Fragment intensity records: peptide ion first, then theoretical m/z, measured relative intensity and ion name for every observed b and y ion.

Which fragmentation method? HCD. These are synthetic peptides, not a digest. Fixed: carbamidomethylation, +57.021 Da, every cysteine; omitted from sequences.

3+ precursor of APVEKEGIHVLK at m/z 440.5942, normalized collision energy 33
147.113 90 y1
169.097 54 b2
248.666 37 y4^2
260.197 65 y2
268.166 7 b3
305.208 3 y5^2
333.719 11 y6^2
359.265 36 y3
397.208 19 b4
398.240 3 y7^2
462.287 69 y8^2
496.324 51 y4
525.303 1 b5
526.809 67 y9^2
530.793 7 b10^2
576.343 100 y10^2
587.335 2 b11^2
609.408 7 y5
624.869 45 y11^2
654.346 1 b6
666.430 48 y6
711.367 2 b7
795.472 59 y7
824.451 1 b8
923.567 33 y8
1052.610 19 y9
1151.678 3 y10

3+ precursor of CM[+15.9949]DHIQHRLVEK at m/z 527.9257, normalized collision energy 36
147.113 100 y1
276.155 36 y2
308.073 20 b2
375.224 5 y3
391.238 17 y6^2
423.100 19 b3
455.267 20 y7^2
488.308 6 y4
511.809 52 y8^2
547.735 27 b8^2
560.159 41 b4
580.338 91 y9^2
604.277 25 b9^2
637.852 84 y10^2
644.409 23 y5
653.811 26 b10^2
673.243 8 b5
718.332 20 b11^2
781.468 66 y6
909.526 59 y7
1022.611 29 y8

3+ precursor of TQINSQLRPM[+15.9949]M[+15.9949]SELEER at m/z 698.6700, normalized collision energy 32
175.119 9 y1
230.114 100 b2
304.162 17 y2
343.198 8 b3
546.288 5 y4
577.247 2 y9^2
655.297 12 y10^2
675.331 2 y5
711.839 12 y11^2
762.363 2 y6
775.869 8 y12^2
819.385 24 y13^2
876.406 58 y14^2
932.948 70 y15^2
1153.486 4 y9

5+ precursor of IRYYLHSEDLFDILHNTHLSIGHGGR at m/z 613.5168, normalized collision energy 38
175.119 19 y1
213.614 17 y4^2
217.132 5 b3^2
232.140 4 y2
242.125 11 y5^2
270.192 4 b2
289.162 34 y3
298.663 4 b4^2
298.667 4 y6^2
342.183 6 y7^2
355.205 4 b5^2
398.725 3 y8^2
423.735 20 b6^2
426.221 21 y4
429.222 7 y12^3
433.256 4 b3
467.251 25 b7^2
467.254 25 y9^2
483.242 61 y5
517.778 5 y10^2
531.772 9 b8^2
574.800 9 y11^2
589.285 100 b9^2
596.319 44 b4
596.326 44 y6
639.328 3 b15^3
643.329 17 y12^2
645.828 25 b10^2
677.343 5 b16^3
683.358 54 y7
699.871 7 y13^2
709.403 51 b5
711.025 5 b17^3
711.027 5 y19^3
719.362 6 b11^2
776.875 58 b12^2
796.442 22 y8
813.927 4 y15^2
823.417 5 b20^3
823.419 5 y22^3
833.417 7 b13^2
846.462 15 b6
887.461 3 y16^2
933.494 11 b7
933.501 11 y9
1034.549 7 y10
1148.592 7 y11
1177.564 5 b9
1285.651 3 y12
1552.743 3 b12

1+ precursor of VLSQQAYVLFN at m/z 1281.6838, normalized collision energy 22
556.309 6 b5
627.346 16 b6
655.345 5 y5
726.382 5 y6
790.409 48 b7
854.441 8 y7
889.478 100 b8
982.499 4 y8
1002.562 80 b9
1149.630 64 b10